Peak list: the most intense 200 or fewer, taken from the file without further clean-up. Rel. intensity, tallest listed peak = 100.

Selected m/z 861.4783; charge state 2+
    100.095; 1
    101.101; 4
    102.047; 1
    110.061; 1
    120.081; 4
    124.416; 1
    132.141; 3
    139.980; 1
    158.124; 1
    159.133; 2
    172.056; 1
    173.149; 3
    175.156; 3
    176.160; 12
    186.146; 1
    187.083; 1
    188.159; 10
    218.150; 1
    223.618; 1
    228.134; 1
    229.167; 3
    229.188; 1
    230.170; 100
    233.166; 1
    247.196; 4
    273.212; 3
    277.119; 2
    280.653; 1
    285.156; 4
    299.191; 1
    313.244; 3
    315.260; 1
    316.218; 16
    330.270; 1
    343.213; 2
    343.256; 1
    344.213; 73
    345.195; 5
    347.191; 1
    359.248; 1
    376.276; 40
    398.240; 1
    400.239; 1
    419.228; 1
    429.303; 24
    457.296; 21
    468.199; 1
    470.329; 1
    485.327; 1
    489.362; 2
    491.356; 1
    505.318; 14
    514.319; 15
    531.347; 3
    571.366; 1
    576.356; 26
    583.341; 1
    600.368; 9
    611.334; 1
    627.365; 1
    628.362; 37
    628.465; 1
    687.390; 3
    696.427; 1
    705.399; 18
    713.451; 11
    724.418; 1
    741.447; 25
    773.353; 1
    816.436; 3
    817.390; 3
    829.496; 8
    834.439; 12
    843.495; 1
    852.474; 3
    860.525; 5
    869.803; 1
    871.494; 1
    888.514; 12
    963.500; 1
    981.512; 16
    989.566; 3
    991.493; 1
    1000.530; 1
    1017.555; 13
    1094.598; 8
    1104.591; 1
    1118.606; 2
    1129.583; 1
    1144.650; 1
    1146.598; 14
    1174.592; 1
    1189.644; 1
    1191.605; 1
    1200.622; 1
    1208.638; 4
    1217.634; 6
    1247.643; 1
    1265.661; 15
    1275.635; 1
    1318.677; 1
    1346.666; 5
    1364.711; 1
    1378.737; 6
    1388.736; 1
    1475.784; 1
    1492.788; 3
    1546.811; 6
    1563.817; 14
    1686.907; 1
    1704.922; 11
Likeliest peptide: (tmt)-NIGNLFEEAEK(tmt)
How sure: 99%
Theoretical neutral mass: 1720.9401 Da; Precursor mass error: +1.1 ppm; Protein: Laminin subunit beta-1 (LAMB1, P07942); Species: Homo sapiens; Stretches of unproven order: none
Peak labels:
| m/z | ion |
|---|---|
| 230.170 | cleaved tag |
| 344.213 | b1+ |
| 376.276 | y1+ |
| 628.362 | b4+ |
| 576.356 | y3+ |
| 741.447 | b5+ |
| 429.303 | a2+ |
| 457.296 | b2+ |
| 705.399 | y4+ |
| 316.218 | a1+ |
| 981.512 | y6+ |
| 514.319 | b3+ |
| 1265.661 | y9+ |
| 1146.598 | b8+ |
| 505.318 | y2+ |
| 1017.555 | b7+ |
| 834.439 | y5+ |
| 888.514 | b6+ |
| 713.451 | a5+ |
| 600.368 | a4+ |
| 1094.598 | y7+ |
| 1378.737 | y10+ |
| 1217.634 | b9+ |
| 860.525 | a6+ |
| 120.081 | imm F |
| 285.156 | int(IGN) |
| 1208.638 | y8+ |
| 816.436 | y5-H2O+ |
| 852.474 | p-H2O++ |
| 687.390 | y4-H2O+ |
| 989.566 | a7+ |
| 1118.606 | a8+ |
| 277.119 | int(FE) |
| 611.334 | b4-NH3+ |
| 724.418 | b5-NH3+ |
| 1000.530 | b7-NH3+ |
| 963.500 | y6-H2O+ |
| 359.248 | y1-NH3+ |
| 228.134 | int(NL) |
| 871.494 | b6-NH3+ |
| 1247.643 | y9-H2O+ |
| 1129.583 | b8-NH3+ |
| 1189.644 | a9+ |
| 1191.605 | y8-NH3+ |
| 398.240 | int(IGNL) |

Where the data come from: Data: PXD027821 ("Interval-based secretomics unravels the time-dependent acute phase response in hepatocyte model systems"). Sample organism: Homo sapiens. Experimental condition: material: secretome (cell culture supernatant). The proteins had been digested by trypsin. Acquisition instrument: Q Exactive.